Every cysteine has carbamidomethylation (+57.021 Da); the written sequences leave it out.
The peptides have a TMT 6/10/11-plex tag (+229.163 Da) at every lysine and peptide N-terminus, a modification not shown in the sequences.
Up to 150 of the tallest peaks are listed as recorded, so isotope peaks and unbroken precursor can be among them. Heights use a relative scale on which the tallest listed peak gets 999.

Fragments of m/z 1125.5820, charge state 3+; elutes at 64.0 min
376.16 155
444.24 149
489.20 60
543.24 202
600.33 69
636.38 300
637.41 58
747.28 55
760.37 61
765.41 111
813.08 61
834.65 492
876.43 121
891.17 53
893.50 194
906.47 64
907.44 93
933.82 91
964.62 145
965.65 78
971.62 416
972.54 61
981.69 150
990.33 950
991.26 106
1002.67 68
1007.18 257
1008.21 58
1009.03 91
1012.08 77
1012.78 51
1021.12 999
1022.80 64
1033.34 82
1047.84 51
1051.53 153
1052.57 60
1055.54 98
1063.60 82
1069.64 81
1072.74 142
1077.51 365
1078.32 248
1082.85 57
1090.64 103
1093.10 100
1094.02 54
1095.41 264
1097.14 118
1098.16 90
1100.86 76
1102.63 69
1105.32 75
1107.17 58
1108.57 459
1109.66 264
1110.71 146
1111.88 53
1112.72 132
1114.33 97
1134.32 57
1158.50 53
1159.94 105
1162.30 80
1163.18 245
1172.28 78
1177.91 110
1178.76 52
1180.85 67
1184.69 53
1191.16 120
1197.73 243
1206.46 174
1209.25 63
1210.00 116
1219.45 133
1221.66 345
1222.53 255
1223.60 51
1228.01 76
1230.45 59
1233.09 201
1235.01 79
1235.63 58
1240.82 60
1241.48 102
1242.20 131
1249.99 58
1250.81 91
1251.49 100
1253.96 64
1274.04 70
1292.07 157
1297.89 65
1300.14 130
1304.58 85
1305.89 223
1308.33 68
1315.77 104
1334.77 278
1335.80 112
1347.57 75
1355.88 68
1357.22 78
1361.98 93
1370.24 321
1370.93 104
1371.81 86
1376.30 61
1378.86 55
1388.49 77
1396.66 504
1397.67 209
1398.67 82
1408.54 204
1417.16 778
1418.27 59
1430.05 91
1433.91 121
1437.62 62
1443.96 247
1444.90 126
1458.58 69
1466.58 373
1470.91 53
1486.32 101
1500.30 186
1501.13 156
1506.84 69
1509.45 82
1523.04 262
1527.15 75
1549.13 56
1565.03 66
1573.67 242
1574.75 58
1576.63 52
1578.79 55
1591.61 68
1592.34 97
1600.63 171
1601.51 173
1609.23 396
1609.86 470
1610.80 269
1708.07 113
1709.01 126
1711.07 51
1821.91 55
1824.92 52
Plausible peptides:
  TLVGCFLCTDRDCNVILGSAQEFLK: very strong
Molecular formula: C141[13C]8H242N36[15N]2O44S3
Calculated monoisotopic mass: 3373.7238 Da
Matched intensity: 48%
Bond coverage: 20 of 24
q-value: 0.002
Organism: Homo sapiens
Neutral mass: 3373.724 Da
Order not shown by the fragments: C8-D10, R11-D12, C13-N14
Annotation:
  376.16 y1 +K
  636.38 y3 +FL
  765.41 y4 +E
  893.50 y5 +Q
  964.62 y6 +A
  1051.53 y7 +S
  1108.57 y8 +G
  1221.66 y9 +L
  1334.77 y10 +I
  1433.91 y11 +V
  990.33 y15++
  1177.91 y18++ +CTD
  1308.33 y20++ +FL
  1417.16 y22++ +GC
  1466.58 y23++ +V
  1523.04 y24++ +L
  444.24 b2 +TL
  543.24 b3 +V
  600.33 b4 +G
  760.37 b5 +C
  907.44 b6 +F
  1396.66 b10
  834.65 b12++ +RD
  971.62 b14++ +CN
  1021.12 b15++ +V
  1077.51 b16++ +I
  1241.48 b20++
  1305.89 b21++ +Q
  1370.24 b22++ +E
  1443.96 b23++ +F
  1500.30 b24++ +L
  876.43 y5-NH3
  637.41 y3 isotope
  965.65 y6 isotope
  1052.57 y7 isotope
  1109.66 y8 isotope
  1222.53 y9 isotope
  1335.80 y10 isotope
  1397.67 b10 isotope

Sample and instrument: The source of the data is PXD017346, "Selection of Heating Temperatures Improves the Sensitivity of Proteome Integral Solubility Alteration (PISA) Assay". This one is from Homo sapiens. Recorded for this sample: material: cell line lysate. Digestion of the proteins employed trypsin. MS instrument: Orbitrap Fusion | fragmentation: CID. MS2 resolution: low (0.5 m/z tolerance).